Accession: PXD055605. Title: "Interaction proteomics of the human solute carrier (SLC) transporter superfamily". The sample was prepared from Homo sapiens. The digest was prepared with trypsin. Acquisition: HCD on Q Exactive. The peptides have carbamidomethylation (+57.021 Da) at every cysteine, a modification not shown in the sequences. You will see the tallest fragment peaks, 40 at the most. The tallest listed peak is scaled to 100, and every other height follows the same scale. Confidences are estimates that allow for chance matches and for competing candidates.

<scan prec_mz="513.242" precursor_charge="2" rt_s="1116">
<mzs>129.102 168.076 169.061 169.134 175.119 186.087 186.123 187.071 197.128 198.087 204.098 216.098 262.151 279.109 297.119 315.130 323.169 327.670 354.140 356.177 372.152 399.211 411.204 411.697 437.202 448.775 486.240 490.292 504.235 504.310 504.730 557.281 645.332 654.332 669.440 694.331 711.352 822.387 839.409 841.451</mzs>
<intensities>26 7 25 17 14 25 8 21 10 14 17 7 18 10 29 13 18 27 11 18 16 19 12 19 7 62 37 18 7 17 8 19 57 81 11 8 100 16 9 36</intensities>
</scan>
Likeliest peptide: [Formyl]-ASQGPASHSR, 80%; alternatively AS[Formyl]QGPASHSR, 10%
Protein's organism: Homo sapiens
What each peak is under the best match: 169.061 -> b2-H2O+, 175.119 -> y1+, 186.087 -> int(QG), 187.071 -> b2+, 198.087 -> int(SQ-H2O), 216.098 -> int(SQ), 262.151 -> y2+, 297.119 -> b3-H2O+, 315.130 -> b3+, 327.670 -> y6++, 354.140 -> b4-H2O+, 356.177 -> y7++, 372.152 -> b4+, 399.211 -> y3+, 411.204 -> y8-H2O++, 411.697 -> y8-NH3++, 486.240 -> y4+, 504.235 -> p-H2O++, 504.730 -> p-NH3++, 557.281 -> y5+, 654.332 -> y6+, 694.331 -> y7-NH3+, 711.352 -> y7+, 822.387 -> y8-NH3+, 839.409 -> y8+